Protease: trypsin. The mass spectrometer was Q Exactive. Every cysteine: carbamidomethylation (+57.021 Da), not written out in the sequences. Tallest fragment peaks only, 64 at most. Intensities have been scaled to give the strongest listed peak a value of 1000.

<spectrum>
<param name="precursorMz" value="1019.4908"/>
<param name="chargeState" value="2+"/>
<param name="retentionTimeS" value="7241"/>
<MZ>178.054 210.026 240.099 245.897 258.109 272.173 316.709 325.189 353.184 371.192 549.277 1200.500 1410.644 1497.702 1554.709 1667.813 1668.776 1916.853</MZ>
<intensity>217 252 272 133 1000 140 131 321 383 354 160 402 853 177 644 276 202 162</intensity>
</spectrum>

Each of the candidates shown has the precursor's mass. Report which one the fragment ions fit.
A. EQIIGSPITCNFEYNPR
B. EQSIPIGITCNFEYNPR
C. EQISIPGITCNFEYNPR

Option A. The b and y ion matches total 9 for A, 4 for B and 6 for C.

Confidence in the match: 99%
Ions assigned: 272.173 y2, 549.277 y4, 1200.500 y9, 1410.644 y11, 1497.702 y12, 1554.709 y13, 1667.813 y14, 258.109 b2, 371.192 b3, 240.099 b2-H2O, 353.184 b3-H2O